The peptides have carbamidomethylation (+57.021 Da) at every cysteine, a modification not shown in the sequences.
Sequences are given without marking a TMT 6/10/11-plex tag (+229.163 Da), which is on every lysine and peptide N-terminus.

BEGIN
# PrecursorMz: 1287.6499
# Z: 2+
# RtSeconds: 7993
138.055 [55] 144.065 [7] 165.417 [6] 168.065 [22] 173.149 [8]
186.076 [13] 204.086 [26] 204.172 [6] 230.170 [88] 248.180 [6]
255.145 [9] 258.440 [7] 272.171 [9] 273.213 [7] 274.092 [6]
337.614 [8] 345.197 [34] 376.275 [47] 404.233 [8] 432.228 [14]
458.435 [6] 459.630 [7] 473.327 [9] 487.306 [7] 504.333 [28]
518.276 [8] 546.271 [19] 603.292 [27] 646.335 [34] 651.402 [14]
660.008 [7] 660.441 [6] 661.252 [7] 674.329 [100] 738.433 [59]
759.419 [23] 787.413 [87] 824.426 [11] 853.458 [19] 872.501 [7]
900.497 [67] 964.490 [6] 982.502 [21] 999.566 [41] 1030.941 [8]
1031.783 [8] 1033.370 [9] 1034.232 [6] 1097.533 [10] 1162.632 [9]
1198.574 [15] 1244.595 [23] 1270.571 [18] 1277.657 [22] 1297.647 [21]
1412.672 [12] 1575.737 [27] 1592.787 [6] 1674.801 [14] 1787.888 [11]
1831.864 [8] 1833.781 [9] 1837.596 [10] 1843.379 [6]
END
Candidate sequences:
* DSNGAILVYDVTDEDSFQK	99%
Formula: C107[13C]8H178N24[15N]2O40; Theoretical neutral mass: 2573.2903 Da; Precursor mass error: -2.0 ppm; Source protein: Ras-related protein Rab-21 (Rab21, P35282); Residues: 89-107; Protein's organism: Mus musculus
Annotated peaks: y1 = 376.275 | y2 = 504.333 | y3 = 651.402 | y4 = 738.433 | y5 = 853.458 | y6 = 982.502 | y7 = 1097.533 | y8 = 1198.574 | y9 = 1297.647 | y10 = 1412.672 | y11 = 1575.737 | y12 = 1674.801 | y13 = 1787.888 | b1 = 345.197 | b2 = 432.228 | b3 = 546.271 | b4 = 603.292 | b5 = 674.329 | b6 = 787.413 | b7 = 900.497 | b8 = 999.566 | b9 = 1162.632 | b10 = 1277.657 | b13 = 1592.787 | y2-NH3 = 487.306 | y6-H2O = 964.490 | a2 = 404.233 | a3 = 518.276 | a5 = 646.335 | a6 = 759.419 | a7 = 872.501 | whole tag = 230.170

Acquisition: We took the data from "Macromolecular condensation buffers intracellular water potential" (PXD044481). The sample material stems from Mus musculus. Experimental condition: material: primary lung fibroblasts; tmt channels: control, hypoosmotic, hyperosmotic, low temperature, high temperature (duplicates) mixed in one run. Enzymatic digestion was performed using trypsin. Fragment spectra were generated by HCD and measured on Q Exactive.